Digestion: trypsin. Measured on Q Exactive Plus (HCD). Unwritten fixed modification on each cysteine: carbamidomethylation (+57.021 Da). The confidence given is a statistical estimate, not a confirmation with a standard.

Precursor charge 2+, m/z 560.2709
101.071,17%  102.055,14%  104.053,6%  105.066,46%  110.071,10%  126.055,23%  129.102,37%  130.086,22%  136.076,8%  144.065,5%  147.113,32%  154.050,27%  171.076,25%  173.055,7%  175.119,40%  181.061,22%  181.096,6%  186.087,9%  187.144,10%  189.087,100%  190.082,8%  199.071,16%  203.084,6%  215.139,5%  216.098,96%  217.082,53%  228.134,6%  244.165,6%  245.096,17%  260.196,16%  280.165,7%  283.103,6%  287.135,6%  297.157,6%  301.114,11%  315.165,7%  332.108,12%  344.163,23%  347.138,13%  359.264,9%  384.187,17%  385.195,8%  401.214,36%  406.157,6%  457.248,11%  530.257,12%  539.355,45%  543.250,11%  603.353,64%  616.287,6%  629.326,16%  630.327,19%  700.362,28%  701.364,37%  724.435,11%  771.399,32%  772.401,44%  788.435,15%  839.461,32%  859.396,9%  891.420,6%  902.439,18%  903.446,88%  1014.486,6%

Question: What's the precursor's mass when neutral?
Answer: Evaluating 2 × (m/z − 1.00728) gives 1118.527 Da.

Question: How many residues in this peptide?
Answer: A total of 10 residues.

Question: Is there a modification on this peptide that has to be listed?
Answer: Yes, as follows: oxidation on M7.

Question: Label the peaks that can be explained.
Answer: [(147.113, "y1"), (260.196, "y2"), (359.264, "y3"), (603.353, "y5"), (788.435, "y7"), (217.082, "b2"), (332.108, "b3"), (129.102, "y1-H2O"), (130.086, "y1-NH3"), (539.355, "y5-CH4SO"), (724.435, "y7-CH4SO"), (771.399, "y7-NH3"), (839.461, "y8-CH4SO"), (1014.486, "y9-H2O"), (199.071, "b2-H2O"), (189.087, "a2"), (301.114, "internal DGQ"), (344.163, "internal PM[+15.9949]V"), (457.248, "internal PM[+15.9949]VL"), (101.071, "immonium Q"), (102.055, "immonium E"), (104.053, "immonium M")]

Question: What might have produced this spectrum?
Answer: SEDGQPM[+15.9949]VLK - 99%